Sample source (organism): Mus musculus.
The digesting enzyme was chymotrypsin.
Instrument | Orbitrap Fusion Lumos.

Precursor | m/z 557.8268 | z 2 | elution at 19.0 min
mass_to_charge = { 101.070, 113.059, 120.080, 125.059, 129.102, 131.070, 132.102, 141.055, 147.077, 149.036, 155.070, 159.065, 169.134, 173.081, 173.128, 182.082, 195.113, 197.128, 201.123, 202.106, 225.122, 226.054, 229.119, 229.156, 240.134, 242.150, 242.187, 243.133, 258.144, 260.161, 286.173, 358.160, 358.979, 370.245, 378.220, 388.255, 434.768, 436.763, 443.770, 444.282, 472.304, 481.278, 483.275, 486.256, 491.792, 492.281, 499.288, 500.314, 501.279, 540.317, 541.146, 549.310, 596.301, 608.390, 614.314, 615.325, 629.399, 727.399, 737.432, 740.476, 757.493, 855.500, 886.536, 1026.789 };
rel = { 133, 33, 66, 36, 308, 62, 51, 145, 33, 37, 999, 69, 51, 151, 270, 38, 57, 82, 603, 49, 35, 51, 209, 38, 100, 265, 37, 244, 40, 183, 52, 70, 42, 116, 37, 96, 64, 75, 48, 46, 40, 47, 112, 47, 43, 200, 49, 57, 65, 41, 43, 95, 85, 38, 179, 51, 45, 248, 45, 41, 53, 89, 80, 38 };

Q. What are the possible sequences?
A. DLEKQIKQL
ID confidence: 99%

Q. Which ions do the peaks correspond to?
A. 101.07: immonium Q, 132.10: y1, 201.12: a2, 229.12: b2, 240.13: int EK-H2O, 242.15: y2-H2O, 242.19: int IK, 243.13: y2-NH3, 258.14: int EK, 260.16: y2, 358.16: b3, 370.25: y3-H2O, 388.26: y3, 434.77: y7-H2O++, 443.77: y7++, 483.28: b8-H2O++, 486.26: b4, 492.28: b8++, 499.29: int LEKQ, 500.31: y8++, 549.31: precursor-NH3++, 596.30: b5-H2O, 614.31: b5, 629.40: y5, 727.40: b6, 757.49: y6, 855.50: b7, 886.54: y7

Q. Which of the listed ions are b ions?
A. b2, b3, b4, b5, b6, b7 and b8.

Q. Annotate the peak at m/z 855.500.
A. The m/z 855.500 peak is b7, meaning the first 7 residues (DLEKQIK), charge 1+.

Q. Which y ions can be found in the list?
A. y1, y2, y3, y5, y6, y7 and y8.

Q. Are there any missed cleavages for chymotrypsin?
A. 1, located after L2.